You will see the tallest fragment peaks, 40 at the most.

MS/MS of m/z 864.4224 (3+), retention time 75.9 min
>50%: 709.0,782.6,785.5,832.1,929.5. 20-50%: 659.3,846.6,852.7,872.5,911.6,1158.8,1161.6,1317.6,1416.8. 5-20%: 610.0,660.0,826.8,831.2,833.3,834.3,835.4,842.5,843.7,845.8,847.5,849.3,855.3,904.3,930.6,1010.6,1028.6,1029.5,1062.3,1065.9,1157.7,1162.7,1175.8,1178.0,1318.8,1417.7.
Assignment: AM[Oxidation]EDEEIDLVGVVFVGSPQVNAEK (prob. 90%)
Modifications: oxidation on M2
Error: -0.7 ppm
Intensity explained: 74%
Cleavages seen: 10 of 23
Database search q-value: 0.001
Measured neutral mass: 2590.245 Da
Peak labels: b11^2 = 610.0 | b12^2 = 659.3 | b13^2 = 709.0 | b14^2 = 782.6 | y7 = 785.5 | b15^2 = 832.1 | b7 = 834.3 | b7 isotope = 835.4 | y8 = 872.5 | b17^2 = 904.3 | y9-H2O = 911.6 | y9 = 929.5 | y9 isotope = 930.6 | y10-H2O = 1010.6 | y10 = 1028.6 | y10 isotope = 1029.5 | y11-H2O = 1157.7 | b22^2 = 1158.8 | b10 = 1161.6 | b10 isotope = 1162.7 | b12 = 1317.6 | b12 isotope = 1318.8 | b13 = 1416.8 | b13 isotope = 1417.7

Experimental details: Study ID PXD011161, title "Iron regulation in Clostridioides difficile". The sample under study is from Clostridioides difficile 050-P50-2011. The protease here was trypsin. MS2 spectra: CID, acquired on LTQ Orbitrap Elite. Fragment m/z values are accurate only to about 0.5.